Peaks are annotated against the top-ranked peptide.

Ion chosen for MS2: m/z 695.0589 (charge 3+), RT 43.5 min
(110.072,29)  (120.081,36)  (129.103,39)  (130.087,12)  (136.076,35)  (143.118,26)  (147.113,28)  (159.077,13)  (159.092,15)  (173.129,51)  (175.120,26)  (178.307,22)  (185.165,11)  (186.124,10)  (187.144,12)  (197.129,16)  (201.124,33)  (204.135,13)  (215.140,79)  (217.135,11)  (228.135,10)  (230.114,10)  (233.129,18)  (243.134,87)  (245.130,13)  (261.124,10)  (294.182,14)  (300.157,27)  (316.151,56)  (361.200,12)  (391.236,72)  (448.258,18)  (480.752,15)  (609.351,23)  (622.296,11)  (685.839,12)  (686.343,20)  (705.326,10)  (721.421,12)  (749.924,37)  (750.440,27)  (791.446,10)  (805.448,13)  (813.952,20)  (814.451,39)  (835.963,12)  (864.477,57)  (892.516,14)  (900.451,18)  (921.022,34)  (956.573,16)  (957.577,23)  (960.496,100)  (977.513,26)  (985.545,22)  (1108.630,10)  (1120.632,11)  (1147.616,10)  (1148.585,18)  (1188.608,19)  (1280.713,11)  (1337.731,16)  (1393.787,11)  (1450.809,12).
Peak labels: 147.11: y1 +K, 294.18: y2 +F, 391.24: y3 +P, 721.42: y13++, 749.92: y14++ +G, 813.95: y15++ +Q, 864.48: y16++ +T, 921.02: y17++ +I, 985.55: y18++ +E, 243.13: b2 +IE, 129.10: y1-H2O, 130.09: y1-NH3, 805.45: y15-NH3++, 215.14: a2, 159.08: int. SA, 197.13: int. VP, 217.14: int. PF-CO, 230.11: int. TQ, 245.13: int. PF, 120.08: imm F, 814.45: y15++ 13C
Rank 1: IEITQGVD[+57.0215]SARPIGVVPFK
P(correct): 0.60
Other contenders: other, 0.40
Precursor neutral mass: 2082.155 Da

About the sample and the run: The digesting enzyme was trypsin. How were the spectra acquired? On Orbitrap Fusion Lumos, using HCD.